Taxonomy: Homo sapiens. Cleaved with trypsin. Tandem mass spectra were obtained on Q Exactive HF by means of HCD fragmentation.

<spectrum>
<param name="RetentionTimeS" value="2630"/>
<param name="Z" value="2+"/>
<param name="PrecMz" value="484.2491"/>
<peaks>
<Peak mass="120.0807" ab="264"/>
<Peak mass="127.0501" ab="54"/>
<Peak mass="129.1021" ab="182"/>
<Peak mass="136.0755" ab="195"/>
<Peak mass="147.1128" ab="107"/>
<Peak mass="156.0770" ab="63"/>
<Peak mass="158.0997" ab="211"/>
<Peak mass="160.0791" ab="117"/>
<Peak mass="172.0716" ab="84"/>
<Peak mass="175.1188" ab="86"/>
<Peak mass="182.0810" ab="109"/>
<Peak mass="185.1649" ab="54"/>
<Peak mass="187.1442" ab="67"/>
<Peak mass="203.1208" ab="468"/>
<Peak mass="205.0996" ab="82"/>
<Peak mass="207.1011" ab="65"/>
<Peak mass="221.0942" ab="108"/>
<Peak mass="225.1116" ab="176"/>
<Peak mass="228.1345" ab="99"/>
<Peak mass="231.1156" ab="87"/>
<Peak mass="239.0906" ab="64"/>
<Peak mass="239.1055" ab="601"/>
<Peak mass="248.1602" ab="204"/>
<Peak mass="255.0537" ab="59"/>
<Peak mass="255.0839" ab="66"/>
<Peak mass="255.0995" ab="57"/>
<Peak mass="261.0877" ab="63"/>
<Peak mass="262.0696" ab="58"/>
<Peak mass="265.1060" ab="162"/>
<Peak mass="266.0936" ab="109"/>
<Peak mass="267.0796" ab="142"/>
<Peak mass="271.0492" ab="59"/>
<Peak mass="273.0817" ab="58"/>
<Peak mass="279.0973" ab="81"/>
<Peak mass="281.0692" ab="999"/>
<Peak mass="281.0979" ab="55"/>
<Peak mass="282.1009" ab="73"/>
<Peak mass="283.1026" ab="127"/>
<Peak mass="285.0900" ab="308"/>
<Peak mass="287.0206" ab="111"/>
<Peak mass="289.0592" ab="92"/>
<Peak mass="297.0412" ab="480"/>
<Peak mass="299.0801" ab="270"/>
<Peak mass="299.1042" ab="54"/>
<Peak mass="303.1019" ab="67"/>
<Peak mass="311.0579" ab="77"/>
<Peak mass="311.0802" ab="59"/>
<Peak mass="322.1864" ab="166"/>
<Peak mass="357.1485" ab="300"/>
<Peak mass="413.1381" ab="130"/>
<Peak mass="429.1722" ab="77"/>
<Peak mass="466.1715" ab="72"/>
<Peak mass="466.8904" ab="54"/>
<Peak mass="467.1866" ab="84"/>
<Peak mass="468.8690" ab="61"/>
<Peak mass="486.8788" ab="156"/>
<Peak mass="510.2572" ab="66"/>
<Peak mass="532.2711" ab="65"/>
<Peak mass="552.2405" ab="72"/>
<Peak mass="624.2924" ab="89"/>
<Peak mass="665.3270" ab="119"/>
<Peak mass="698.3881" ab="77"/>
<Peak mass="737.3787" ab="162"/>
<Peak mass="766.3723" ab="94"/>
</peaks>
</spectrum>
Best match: MVLNFDTK (80%)
Ions assigned: 147.1128 (y1), 248.1602 (y2), 510.2572 (y4), 624.2924 (y5), 737.3787 (y6), 231.1156 (b2), 129.1021 (y1-H2O), 203.1208 (a2), 120.0807 (imm F)